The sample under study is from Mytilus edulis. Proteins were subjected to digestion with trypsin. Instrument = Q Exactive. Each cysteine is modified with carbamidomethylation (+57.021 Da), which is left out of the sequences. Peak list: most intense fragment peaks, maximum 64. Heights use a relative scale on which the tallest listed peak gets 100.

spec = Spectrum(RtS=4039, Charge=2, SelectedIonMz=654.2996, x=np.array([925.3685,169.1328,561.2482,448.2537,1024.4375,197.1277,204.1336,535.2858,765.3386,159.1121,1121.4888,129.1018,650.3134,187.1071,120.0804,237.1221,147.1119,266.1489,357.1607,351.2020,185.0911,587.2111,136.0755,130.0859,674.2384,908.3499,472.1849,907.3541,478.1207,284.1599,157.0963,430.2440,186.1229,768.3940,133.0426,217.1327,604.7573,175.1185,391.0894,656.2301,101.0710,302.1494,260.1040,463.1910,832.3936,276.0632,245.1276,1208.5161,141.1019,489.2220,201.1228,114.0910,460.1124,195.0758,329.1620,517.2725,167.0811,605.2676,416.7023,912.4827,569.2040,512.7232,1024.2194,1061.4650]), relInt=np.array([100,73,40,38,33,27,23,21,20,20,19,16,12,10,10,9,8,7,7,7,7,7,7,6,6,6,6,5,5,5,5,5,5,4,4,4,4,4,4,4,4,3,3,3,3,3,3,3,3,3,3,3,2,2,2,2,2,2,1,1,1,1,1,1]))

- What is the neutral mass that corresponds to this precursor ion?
  1306.585 Da, calculated as (m/z − 1.00728) × 2.

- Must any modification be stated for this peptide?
  No, nothing to report.

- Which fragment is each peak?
  147.11 y1 +K, 204.13 y2 +G, 351.20 y3 +F, 448.25 y4 +P, 535.29 y5 +S, 650.31 y6 +D, 765.34 y7 +D, 925.37 y8 +C, 463.19 y8 2+, 1024.44 y9 +V, 512.72 y9 2+, 1121.49 y10 +P, 561.25 y10 2+, 1208.52 y11 +S, 187.11 b2 +VS, 284.16 b3 +P, 129.10 y1-H2O, 130.09 y1-NH3, 186.12 y2-H2O, 430.24 y4-H2O, 517.27 y5-H2O, 907.35 y8-H2O, 908.35 y8-NH3, 266.15 b3-H2O, 159.11 a2, 157.10 int(SP-CO), 167.08 int(SP-H2O), 169.13 int(PV-CO), 185.09 int(SP), 197.13 int(PV), 217.13 int(PF-CO), 245.13 int(PF), 260.10 int(VC), 276.06 int(CD), 302.15 int(PFG), 357.16 int(PVC), 391.09 int(CDD), 472.18 int(PVCD), 478.12 int(CDDS), 587.21 int(PVCDD), 674.24 int(PVCDDS), 120.08 immonium F, 133.04 immonium C(cam)

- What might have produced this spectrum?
  VSPVCDDSPFGK (99%)

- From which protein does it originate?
  Uncharacterized protein (MEDL_24099, A0A8S3RLA1), residues 473 to 484 (not unique: other genes encoding it, 1).

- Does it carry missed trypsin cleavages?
  No.